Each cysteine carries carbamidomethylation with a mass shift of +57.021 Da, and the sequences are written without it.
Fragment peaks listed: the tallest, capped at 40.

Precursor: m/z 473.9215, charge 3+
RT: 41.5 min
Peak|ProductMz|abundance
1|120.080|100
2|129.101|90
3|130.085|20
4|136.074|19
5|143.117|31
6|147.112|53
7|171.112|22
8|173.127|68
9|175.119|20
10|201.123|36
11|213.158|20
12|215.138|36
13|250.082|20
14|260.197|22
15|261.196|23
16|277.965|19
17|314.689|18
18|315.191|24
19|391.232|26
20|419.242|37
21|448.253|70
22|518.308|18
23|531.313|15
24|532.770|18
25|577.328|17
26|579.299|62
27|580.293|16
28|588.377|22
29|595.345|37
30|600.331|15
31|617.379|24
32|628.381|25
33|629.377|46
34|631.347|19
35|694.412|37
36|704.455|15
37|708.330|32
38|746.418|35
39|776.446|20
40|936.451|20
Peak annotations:
mz,ion
147.112,y1 +K
391.232,y3 +PF
448.253,y4 +G
579.299,y5 +M
708.330,y6 +E
936.451,y8 +EV
532.770,y9++ +K
129.101,y1-H2O
130.085,y1-NH3
595.345,b5-H2O
694.412,b6-H2O
215.138,a2
120.080,imm F
Sequences that fit: {"ELIKEVEMGPFK": 0.99}
Mods: none | Chemical formula: C65H106N14O19S | Theoretical neutral mass: 1418.7479 Da | Error: -3.7 ppm | Intensity explained: 47% | Backbone bonds with an ion: 7 of 11 | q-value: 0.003 | Organism: Caenorhabditis elegans | Measured neutral mass: 1418.743 Da | Residues the ladder does not order: E1-I3, E5-V6, P10-F11

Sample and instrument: The sample comes from Caenorhabditis elegans. Sample details: material: embryos; treatment: heat stress (26 °C); extract: GFP-Trap immunoprecipitation. Cleavage enzyme: trypsin. Tandem mass spectra were obtained on Orbitrap Exploris 480 by means of HCD fragmentation.